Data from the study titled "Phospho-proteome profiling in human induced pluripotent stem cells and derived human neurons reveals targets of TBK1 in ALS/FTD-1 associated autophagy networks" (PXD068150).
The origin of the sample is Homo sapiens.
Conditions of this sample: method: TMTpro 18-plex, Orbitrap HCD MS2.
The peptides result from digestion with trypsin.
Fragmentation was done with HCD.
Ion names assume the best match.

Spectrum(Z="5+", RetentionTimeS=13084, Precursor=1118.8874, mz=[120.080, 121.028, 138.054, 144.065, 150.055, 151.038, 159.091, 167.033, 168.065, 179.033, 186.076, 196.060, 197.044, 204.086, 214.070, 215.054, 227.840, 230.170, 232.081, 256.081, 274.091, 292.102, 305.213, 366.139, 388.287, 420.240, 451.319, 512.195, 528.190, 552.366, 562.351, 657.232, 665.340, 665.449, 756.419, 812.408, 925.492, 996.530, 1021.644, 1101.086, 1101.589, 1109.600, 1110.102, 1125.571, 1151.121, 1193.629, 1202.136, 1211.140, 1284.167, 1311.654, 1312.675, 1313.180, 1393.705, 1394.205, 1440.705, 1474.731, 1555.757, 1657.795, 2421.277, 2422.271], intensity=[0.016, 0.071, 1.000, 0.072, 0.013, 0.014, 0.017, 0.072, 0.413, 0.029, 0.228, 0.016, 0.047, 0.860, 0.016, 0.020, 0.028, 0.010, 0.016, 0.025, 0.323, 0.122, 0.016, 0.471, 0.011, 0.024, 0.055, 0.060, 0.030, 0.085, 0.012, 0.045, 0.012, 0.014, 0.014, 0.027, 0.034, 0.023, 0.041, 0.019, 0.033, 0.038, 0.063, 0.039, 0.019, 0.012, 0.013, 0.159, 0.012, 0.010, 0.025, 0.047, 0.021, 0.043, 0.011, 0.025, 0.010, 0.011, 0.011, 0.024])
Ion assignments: 451.319 is y1, 552.366 is y2, 665.449 is y3, 420.240 is b1, 665.340 is b4, 812.408 is b5, 925.492 is b6, 996.530 is b7, 1125.571 is b8, 1311.654 is b9, 138.054 is HexNAc fragment, 144.065 is HexNAc fragment, 168.065 is HexNAc-2H2O, 186.076 is HexNAc-H2O, 204.086 is HexNAc, 274.091 is NeuAc-H2O, 292.102 is NeuAc, 366.139 is HexHexNAc, 512.195 is HexHexNAcFuc, 528.190 is Hex2HexNAc, 657.232 is HexHexNAcNeuAc, 1109.600 is Y0²⁺, 1211.140 is Y1²⁺, 1284.167 is Y1+Fuc²⁺, 1312.675 is Y2²⁺, 1393.705 is Y3²⁺, 1474.731 is Y4²⁺, 1555.757 is Y5²⁺, 2421.277 is Y1, 120.080 is Imm-F, 159.091 is Imm-W, 305.213 is whole tag, 1110.102 is Y0²⁺ 13C, 1313.180 is Y2²⁺ 13C, 1394.205 is Y3²⁺ 13C, 2422.271 is Y1 13C
Likeliest peptide: [+304.2071]-DASSFLAEWQN[+3372.1902]ITK[+304.2071]
Estimated probability: 0.90
Modified residues: a TMTpro tag on the N-terminus, an N-glycan of composition HexNAc6Hex7Fuc1NeuAc3 on N11 and a TMTpro tag on K14
Molecular formula: C217[13C]14H367N29[15N]4O123
Error: +3.2 ppm
Explained intensity: 89%
Bonds covered: 10 of 13
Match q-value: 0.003
Protein match: Amino acid transporter heavy chain SLC3A2 (SLC3A2, P08195)
Residues: 355-368
Organism: Homo sapiens
Order not shown by the fragments: A2-S4, Q10-N11